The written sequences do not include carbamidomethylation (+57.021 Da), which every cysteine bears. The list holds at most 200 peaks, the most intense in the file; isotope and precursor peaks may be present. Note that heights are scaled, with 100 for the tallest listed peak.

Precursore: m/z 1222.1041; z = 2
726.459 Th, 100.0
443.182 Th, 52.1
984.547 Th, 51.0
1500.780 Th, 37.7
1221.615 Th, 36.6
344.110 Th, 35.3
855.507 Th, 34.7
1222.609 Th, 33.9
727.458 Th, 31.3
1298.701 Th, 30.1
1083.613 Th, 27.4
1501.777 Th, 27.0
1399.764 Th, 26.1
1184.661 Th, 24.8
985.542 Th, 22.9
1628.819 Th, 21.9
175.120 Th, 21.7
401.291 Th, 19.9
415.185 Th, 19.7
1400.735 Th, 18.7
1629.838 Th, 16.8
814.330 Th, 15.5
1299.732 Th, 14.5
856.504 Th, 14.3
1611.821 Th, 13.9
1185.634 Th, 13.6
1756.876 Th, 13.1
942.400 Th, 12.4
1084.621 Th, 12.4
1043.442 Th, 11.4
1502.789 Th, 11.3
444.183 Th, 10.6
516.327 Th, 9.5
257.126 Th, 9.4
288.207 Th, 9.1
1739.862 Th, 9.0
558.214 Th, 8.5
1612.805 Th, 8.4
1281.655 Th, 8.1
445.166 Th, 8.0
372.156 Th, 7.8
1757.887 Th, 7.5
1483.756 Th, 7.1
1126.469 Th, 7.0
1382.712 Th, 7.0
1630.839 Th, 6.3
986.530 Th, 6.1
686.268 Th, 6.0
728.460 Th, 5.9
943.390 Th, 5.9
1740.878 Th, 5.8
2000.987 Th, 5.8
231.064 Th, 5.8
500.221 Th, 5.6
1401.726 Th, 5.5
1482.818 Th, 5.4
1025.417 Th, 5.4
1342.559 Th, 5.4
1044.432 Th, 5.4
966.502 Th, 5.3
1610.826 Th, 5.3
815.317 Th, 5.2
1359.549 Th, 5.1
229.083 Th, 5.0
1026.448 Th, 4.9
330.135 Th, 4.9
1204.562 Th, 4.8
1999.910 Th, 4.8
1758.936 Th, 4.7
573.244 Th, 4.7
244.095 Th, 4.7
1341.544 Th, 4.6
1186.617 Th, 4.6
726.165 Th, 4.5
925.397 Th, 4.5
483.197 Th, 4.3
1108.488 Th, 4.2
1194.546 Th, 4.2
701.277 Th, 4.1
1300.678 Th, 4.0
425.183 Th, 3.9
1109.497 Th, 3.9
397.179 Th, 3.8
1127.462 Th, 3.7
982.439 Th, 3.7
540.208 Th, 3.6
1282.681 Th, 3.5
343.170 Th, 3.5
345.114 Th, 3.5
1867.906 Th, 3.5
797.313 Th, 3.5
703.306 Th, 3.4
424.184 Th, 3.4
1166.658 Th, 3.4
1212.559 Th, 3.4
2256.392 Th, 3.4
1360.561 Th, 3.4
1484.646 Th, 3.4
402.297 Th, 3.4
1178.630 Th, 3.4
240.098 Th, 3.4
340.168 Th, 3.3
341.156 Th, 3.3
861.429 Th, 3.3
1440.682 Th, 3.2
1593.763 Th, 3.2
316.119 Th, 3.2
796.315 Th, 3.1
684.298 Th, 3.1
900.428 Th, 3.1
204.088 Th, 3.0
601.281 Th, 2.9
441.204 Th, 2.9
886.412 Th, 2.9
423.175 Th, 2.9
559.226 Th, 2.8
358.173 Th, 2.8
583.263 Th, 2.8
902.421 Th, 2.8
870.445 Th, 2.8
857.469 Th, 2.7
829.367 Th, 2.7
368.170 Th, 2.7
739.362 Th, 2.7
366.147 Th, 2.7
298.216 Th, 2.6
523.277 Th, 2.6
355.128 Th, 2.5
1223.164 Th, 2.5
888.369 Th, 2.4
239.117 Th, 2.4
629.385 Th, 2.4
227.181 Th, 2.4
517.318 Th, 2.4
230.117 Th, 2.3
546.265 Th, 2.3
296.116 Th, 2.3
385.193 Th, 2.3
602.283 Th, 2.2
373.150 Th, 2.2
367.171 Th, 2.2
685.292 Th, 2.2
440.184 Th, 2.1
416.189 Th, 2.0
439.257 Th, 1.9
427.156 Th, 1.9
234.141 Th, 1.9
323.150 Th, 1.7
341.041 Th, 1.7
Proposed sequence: [+43.0058]-ADDVDQQQTTNTVEEPLDLIR (low, 60%); else another sequence or form (low, 40%)
Interpreted peaks: 175.120 = y1, 288.207 = y2, 401.291 = y3, 516.327 = y4, 726.459 = y6, 855.507 = y7, 984.547 = y8, 1083.613 = y9, 1184.661 = y10, 1298.701 = y11, 1399.764 = y12, 1500.780 = y13, 1628.819 = y14, 1756.876 = y15, 815.317 = b7, 943.390 = b8, 1044.432 = b9, 1166.658 = y10-H2O, 1281.655 = y11-NH3, 1382.712 = y12-NH3, 1482.818 = y13-H2O, 1483.756 = y13-NH3, 1610.826 = y14-H2O, 1611.821 = y14-NH3, 1739.862 = y15-NH3, 870.445 = y15-NH3++, 1867.906 = y16-NH3, 797.313 = b7-H2O, 1342.559 = b12-H2O, 230.117 = int(QT), 231.064 = int(DD), 244.095 = int(DQ), 257.126 = int(QQ), 330.135 = int(DDV), 358.173 = int(QQT), 372.156 = int(DQQ), 439.257 = int(PLDL), 402.297 = y3 M+1, 727.458 = y6 M+1, 728.460 = y6 M+2, 856.504 = y7 M+1, 985.542 = y8 M+1, 1084.621 = y9 M+1, 1501.777 = y13 M+1, 1502.789 = y13 M+2, 1740.878 = y15-NH3 M+1, 1757.887 = y15 M+1

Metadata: Sample species: Homo sapiens. The sample: strain: HK-2; material: cells. Cleavage enzyme: trypsin. The fragmentation method was HCD, and the measurements were made on Q Exactive.